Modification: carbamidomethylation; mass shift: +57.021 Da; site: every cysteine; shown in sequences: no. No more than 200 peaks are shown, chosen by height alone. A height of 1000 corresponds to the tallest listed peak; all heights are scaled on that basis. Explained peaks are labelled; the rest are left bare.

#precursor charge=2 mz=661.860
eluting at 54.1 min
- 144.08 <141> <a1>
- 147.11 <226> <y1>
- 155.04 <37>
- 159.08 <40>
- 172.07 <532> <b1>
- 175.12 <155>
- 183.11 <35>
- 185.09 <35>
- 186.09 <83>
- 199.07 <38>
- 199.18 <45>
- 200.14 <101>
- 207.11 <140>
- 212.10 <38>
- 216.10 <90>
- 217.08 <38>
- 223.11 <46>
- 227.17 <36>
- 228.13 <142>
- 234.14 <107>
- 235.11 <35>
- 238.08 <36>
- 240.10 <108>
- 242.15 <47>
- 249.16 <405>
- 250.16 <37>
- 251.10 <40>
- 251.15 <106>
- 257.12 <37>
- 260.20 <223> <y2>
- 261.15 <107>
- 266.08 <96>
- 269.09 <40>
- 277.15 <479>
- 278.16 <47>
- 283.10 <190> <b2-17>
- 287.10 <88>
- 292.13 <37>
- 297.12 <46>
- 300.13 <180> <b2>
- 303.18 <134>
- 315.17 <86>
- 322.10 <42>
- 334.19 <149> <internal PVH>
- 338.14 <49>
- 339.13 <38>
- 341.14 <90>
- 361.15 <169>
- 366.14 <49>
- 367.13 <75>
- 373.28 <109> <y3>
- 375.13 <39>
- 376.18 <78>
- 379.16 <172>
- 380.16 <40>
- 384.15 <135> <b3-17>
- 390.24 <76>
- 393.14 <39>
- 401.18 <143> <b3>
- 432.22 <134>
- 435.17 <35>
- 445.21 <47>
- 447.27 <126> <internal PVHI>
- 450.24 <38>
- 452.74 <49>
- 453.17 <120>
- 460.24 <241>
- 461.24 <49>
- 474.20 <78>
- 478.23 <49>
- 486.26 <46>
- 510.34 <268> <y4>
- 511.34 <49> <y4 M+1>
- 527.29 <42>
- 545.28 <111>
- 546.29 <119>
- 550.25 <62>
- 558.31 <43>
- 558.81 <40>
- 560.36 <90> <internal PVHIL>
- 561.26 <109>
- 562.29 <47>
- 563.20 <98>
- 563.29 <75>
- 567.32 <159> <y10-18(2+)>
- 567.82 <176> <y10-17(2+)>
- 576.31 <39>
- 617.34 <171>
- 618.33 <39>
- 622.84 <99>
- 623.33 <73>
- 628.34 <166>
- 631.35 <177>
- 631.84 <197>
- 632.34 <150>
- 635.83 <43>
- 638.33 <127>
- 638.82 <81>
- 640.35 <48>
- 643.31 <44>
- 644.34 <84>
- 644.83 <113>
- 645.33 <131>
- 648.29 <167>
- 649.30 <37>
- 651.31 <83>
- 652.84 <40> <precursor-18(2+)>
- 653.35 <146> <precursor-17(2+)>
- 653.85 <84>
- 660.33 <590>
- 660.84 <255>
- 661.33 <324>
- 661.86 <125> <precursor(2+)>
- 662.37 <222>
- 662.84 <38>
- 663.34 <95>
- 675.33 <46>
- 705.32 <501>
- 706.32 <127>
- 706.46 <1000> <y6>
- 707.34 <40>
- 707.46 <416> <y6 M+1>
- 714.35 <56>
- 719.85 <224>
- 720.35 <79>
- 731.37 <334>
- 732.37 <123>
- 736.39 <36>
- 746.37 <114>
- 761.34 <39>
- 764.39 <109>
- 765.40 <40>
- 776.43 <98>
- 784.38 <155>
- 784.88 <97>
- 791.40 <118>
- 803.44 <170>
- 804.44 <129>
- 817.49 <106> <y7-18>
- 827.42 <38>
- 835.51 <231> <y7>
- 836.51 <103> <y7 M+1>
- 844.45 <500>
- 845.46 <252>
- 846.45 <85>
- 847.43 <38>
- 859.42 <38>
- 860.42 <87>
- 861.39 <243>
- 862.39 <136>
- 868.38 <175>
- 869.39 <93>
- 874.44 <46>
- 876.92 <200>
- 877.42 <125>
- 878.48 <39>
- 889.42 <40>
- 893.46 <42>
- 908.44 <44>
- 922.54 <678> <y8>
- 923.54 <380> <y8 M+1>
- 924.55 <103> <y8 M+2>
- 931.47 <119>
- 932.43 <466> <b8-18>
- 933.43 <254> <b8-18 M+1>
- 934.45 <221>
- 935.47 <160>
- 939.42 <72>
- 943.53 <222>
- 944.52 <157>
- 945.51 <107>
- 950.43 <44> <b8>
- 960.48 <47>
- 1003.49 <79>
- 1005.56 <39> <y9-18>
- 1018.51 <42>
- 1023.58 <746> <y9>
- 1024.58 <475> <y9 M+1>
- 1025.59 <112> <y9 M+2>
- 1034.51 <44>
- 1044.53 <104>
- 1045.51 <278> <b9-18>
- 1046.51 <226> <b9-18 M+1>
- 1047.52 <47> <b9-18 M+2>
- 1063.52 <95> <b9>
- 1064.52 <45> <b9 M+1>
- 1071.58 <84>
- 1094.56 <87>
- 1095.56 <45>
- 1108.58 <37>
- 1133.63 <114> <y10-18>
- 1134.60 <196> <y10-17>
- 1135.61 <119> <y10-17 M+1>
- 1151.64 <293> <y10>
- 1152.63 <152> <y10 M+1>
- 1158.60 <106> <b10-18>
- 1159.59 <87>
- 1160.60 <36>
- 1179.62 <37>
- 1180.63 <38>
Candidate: (carb)-QQTSEPVHILK (confidence 90%)
Modifications: carbamylation on the N-terminus
Backbone bonds with an ion: 9 of 10
Protein match: E3 ubiquitin-protein ligase MYCBP2 (MYCBP2, O75592)
Protein's organism: Homo sapiens
Measured neutral mass: 1321.705 Da

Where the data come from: Sample species: Homo sapiens. Conditions of this sample: strain: NB4; material: cells; medium: RPMI-1640; method: label-free nanoLC-MS/MS, Q Exactive, Top10 HCD. The digestion used trypsin. Dissociation method: HCD.